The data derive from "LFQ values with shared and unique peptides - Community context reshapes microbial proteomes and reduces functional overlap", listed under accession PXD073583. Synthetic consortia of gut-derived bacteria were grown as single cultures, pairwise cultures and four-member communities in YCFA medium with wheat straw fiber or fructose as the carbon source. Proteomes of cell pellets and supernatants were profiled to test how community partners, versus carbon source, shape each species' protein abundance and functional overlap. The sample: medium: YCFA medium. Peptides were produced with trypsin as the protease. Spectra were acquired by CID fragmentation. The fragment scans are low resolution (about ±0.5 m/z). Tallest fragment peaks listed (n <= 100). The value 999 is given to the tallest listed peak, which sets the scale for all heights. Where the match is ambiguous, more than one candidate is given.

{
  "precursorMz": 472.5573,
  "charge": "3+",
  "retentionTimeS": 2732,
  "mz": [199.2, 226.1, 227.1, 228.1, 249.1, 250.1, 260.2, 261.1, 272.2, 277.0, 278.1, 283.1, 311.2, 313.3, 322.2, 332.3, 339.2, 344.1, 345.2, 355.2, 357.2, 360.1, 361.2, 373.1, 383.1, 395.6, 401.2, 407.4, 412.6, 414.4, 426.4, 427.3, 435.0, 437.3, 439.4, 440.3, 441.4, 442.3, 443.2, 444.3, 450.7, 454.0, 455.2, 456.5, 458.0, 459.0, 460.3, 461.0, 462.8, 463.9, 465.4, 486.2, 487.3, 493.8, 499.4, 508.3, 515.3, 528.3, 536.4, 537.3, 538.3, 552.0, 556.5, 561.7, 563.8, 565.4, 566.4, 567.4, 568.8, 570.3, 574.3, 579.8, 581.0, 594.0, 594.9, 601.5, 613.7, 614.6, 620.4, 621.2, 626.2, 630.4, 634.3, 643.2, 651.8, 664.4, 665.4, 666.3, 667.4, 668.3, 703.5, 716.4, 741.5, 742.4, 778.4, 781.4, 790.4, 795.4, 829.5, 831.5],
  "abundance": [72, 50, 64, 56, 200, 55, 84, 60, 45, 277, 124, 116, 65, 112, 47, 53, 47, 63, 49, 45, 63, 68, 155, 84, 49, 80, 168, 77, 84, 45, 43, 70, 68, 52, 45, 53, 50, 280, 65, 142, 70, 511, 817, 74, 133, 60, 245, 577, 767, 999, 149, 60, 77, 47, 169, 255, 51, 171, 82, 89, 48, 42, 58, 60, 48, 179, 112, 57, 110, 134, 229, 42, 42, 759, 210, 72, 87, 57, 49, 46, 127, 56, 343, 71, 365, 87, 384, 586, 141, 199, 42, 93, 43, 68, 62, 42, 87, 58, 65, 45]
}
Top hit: N[+0.9840]GVEPQSENVWR
Conf.: 85%
Could also be: something unlisted (prob. 15%)
Monoisotopic mass: 1414.6477 Da | Matched intensity: 13% | Cleavages seen: 7 of 11 | Protein match: Elongation factor G (fusA, A0A1M5ZRX4) | Protein positions: 123-134
Fragment annotation: 442.3 (y3-H2O) | 508.3 (y8++) | 460.3 (y3) | 574.3 (y4) | 528.3 (b10++) | 401.2 (b4) | 361.2 (y2) | 626.2 (b6) | 790.4 (y6) | 395.6 (y6++) | 272.2 (b3) | 703.5 (y5)